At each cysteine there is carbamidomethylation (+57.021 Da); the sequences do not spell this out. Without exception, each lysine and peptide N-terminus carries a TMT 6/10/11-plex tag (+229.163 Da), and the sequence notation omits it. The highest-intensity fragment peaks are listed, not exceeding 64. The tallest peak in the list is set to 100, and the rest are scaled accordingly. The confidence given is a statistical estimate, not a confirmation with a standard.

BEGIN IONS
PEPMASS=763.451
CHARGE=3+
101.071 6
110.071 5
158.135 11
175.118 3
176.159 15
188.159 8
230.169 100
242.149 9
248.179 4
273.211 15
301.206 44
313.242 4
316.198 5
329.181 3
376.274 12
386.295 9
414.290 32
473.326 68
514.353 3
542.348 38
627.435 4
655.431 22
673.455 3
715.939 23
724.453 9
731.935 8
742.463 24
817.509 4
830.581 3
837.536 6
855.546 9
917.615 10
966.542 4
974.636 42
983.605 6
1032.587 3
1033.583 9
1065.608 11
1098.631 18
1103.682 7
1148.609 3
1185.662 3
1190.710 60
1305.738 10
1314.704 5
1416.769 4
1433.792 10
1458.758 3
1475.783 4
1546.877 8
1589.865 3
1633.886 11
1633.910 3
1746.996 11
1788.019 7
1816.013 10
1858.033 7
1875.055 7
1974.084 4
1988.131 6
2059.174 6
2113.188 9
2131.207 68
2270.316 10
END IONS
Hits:
1) AIQLSLQDSEGSKPK (confidence 99%)
PTMs: only the fixed ones
Molecular formula: C92[13C]12H177N22[15N]3O31
Theoretical neutral mass: 2287.3356 Da
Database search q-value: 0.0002
Species: Nematostella vectensis
Matched peaks: 376.274 = y1 | 473.326 = y2 | 830.581 = y3 | 917.615 = y4 | 974.636 = y5 | 1103.682 = y6 | 1190.710 = y7 | 1305.738 = y8 | 1433.792 = y9 | 1546.877 = y10 | 1633.910 = y11 | 1746.996 = y12 | 1875.055 = y13 | 1988.131 = y14 | 301.206 = b1 | 414.290 = b2 | 542.348 = b3 | 655.431 = b4 | 742.463 = b5 | 855.546 = b6 | 983.605 = b7 | 1098.631 = b8 | 1185.662 = b9 | 1314.704 = b10 | 1458.758 = b12 | 1816.013 = b13 | 1416.769 = y9-NH3 | 1858.033 = y13-NH3 | 724.453 = b5-H2O | 837.536 = b6-H2O | 273.211 = a1 | 386.295 = a2 | 514.353 = a3 | 627.435 = a4 | 1788.019 = a13 | 242.149 = IQ internal | 329.181 = QLS internal | 101.071 = immonium Q | 230.169 = cleaved tag

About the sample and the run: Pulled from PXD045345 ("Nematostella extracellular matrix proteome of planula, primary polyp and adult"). The sample material stems from Nematostella vectensis. Mesoglea decellularized with N-lauryl-sarcosinate and water washes; proteins solubilized in 1 M DTT at 90 °C, TCA precipitated, SP3 trypsin digestion, TMT10plex labelling pooled as TMT9plex, offline high pH RP fractionation, LC-MS/MS on Q Exactive. Experimental condition: material: decellularized mesoglea (extracellular matrix). The peptides come from proteins digested with trypsin. Mass spectrometer used: Q Exactive.